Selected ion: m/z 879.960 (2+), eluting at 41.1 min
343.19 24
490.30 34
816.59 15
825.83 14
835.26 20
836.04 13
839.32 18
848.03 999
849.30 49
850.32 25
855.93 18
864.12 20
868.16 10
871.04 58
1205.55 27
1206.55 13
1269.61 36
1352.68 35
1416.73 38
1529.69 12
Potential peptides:
1. [TMT6plex]-IFPYEM[Oxidation]LMVTNR, probability 35%
2. [TMT6plex]-IFPYEMLM[Oxidation]VTNR, probability 25%
Positional isomers that this scan does not fully resolve.
Peak assignments for the leading candidate:
343.19 24 b1+
490.30 34 b2+
816.59 15 ?
825.83 14 ?
835.26 20 ?
836.04 13 ?
839.32 18 ?
848.03 999 ?
849.30 49 ?
850.32 25 ?
855.93 18 ?
864.12 20 ?
868.16 10 ?
871.04 58 precursor-H2O++
1205.55 27 ?
1206.55 13 ?
1269.61 36 y10+
1352.68 35 b9-NH3+
1416.73 38 y11+
1529.69 12 ?

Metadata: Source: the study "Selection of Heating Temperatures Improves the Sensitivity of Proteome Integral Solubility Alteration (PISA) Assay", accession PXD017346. The sample was obtained from Homo sapiens. Experimental condition: material: cell line lysate. Digestion of the proteins employed trypsin. Instrument: Orbitrap Fusion, CID. Fragments were measured at unit resolution, so match them within 0.5 m/z.